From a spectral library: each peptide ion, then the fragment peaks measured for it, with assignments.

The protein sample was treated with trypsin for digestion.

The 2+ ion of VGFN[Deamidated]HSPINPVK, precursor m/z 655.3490
101.071/0.045
110.071/0.224 [imm. H]
120.073/0.045
120.081/1.000 [imm. F]
129.066/0.031
129.102/0.333 [a2+]
130.086/0.318 [y1-NH3+]
136.076/0.111
143.118/0.130
146.092/0.037
147.113/0.570 [y1+]
152.106/0.026
156.077/0.158
157.097/0.174 [b2+]
157.134/0.044
164.118/0.057
169.134/0.359 [internal PV-CO]
175.119/0.064
177.103/0.052
183.150/0.036
185.129/0.041
197.128/0.164 [internal PV]
198.123/0.032
212.103/0.046 [internal NP]
225.099/0.255 [internal HS]
236.065/0.030
239.113/0.113
240.097/0.108
246.181/0.036 [y2+]
253.093/0.043 [internal N[Deamidated]H]
257.122/0.033
285.155/0.032
288.203/0.137
294.640/0.028
311.171/0.039 [internal NPV]
320.125/0.032 [internal GFN[Deamidated]]
325.186/0.130 [internal PIN]
340.126/0.051 [internal N[Deamidated]HS]
343.234/0.569 [y3+]
354.183/0.066
412.218/0.041 [internal SPIN]
427.254/0.044
440.250/0.140 [y4-NH3+]
457.186/0.039 [internal GFN[Deamidated]H]
457.275/0.154 [y4+]
504.267/0.039
510.250/0.039
528.255/0.132 [a5+]
556.251/0.202 [b5+]
557.247/0.035
605.815/0.042 [y11++]
625.275/0.038 [b6-H2O+]
643.285/0.168 [b6+]
645.428/0.029
664.306/0.050
667.414/0.452 [y6+]
754.446/0.649 [y7+]
813.505/0.037
853.419/0.039 [b8+]
865.409/0.051
866.401/0.216
868.396/0.130
873.489/0.039 [y8-H2O+]
886.246/0.038
891.508/0.063 [y8+]
892.500/0.055
926.621/0.033
939.460/0.037
949.451/0.191 [b9-H2O+]
950.440/0.135 [b9-NH3+]
967.458/0.374 [b9+]
1006.523/0.188 [y9+]
1051.526/0.040
1163.579/0.036 [b11+]
Probability correct: 0.99